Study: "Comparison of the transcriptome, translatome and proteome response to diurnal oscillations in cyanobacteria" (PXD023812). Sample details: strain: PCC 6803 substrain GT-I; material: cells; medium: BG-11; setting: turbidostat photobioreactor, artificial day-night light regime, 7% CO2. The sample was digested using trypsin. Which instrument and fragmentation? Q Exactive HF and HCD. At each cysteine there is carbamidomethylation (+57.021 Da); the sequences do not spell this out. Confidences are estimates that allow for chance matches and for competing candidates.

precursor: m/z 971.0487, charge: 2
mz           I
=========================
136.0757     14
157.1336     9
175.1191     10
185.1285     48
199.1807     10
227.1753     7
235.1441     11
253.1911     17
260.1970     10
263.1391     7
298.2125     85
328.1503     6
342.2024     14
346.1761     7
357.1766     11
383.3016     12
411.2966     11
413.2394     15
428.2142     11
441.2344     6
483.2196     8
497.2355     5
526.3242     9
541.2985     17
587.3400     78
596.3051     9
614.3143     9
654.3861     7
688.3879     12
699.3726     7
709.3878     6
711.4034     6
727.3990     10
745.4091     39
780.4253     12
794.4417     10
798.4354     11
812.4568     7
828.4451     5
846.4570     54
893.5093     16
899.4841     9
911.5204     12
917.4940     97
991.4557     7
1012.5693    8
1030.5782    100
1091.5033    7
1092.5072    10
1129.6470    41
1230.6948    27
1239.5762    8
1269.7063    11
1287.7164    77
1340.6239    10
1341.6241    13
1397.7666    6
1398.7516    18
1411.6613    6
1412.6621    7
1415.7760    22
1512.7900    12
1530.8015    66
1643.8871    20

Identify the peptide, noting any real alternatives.
#1 LAIIDQGTVIATGTPTELK - 0.99

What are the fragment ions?
1030.58 (y10), 917.49 (y9), 298.21 (b3), 587.34 (y5), 1287.72 (y13), 1530.80 (y15), 846.46 (y8), 185.13 (b2), 1129.65 (y11), 745.41 (y7), 1230.69 (y12), 1415.78 (y14), 1643.89 (y16), 1398.75 (y14-NH3), 893.51 (b9-H2O), 413.24 (int AIID), 342.20 (int IID), 688.39 (y6), 911.52 (b9), 1512.79 (y15-H2O), 383.30 (a4), 411.30 (b4), 357.18 (int IDQ), 1269.71 (y13-H2O), 794.44 (b8-H2O), 199.18 (int II-CO), 727.40 (y7-H2O), 260.20 (y2), 526.32 (b5), 899.48 (y9-H2O), 157.13 (a2), 1012.57 (y10-H2O), 654.39 (b6), 812.46 (b8), 227.18 (int II), 441.23 (int PTEL), 711.40 (b7), 1397.77 (y14-H2O), 328.15 (int PTE), 828.45 (y8-H2O)

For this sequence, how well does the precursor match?
Taking 971.0488 as the calculated m/z, the error equals -0.1 ppm.

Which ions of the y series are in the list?
y2, y5, y6, y7, y8, y9, y10, y11, y12, y13, y14, y15 and y16.

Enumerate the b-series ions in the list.
b2, b3, b4, b5, b6, b7, b8 and b9.

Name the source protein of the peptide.
ABC transporter (sll0759, Q55619), residues 211 to 229.